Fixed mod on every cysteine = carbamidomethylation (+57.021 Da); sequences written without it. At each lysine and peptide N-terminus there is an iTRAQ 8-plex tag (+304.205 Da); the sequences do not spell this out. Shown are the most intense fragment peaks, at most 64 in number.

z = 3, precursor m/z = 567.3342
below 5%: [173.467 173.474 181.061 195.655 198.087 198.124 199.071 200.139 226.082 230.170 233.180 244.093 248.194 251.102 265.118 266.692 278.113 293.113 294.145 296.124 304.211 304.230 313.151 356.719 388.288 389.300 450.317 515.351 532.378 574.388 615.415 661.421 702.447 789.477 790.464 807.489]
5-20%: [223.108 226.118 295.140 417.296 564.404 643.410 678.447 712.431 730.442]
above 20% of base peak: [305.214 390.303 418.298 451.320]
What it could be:
#1 IPQSYENLK	high
PTMs: only the fixed ones | Molecular formula: C63[13C]14H126N18[15N]2O22 | Precursor error: +2.5 ppm | Bonds covered: 8 of 8 | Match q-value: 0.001 | From protein: Protein HRI1 (HRI1, Q05905)
Ions assigned: 451.32 (y1) | 564.40 (y2) | 678.45 (y3) | 807.49 (y4) | 418.30 (b1) | 515.35 (b2) | 643.41 (b3) | 730.44 (b4) | 661.42 (y3-NH3) | 789.48 (y4-H2O) | 790.46 (y4-NH3) | 712.43 (b4-H2O) | 390.30 (a1) | 615.42 (a3) | 702.45 (a4) | 198.12 (internal-PQ-CO) | 223.11 (internal-SY-CO) | 226.08 (internal-EN-H2O) | 226.12 (internal-PQ) | 244.09 (internal-EN) | 251.10 (internal-SY) | 265.12 (internal-YE-CO) | 293.11 (internal-YE) | 295.14 (internal-PQS-H2O) | 313.15 (internal-PQS) | 305.21 (tag ion)

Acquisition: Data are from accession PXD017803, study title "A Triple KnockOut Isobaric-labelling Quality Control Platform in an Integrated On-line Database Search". Species sampled: Saccharomyces cerevisiae. Yeast digests labelled with TMTpro following the SL-TMT protocol; analysed on Orbitrap Fusion/Fusion Lumos by real-time search SPS-MS3 or high-resolution MS2. Digested with trypsin. Fragment ions were generated by HCD.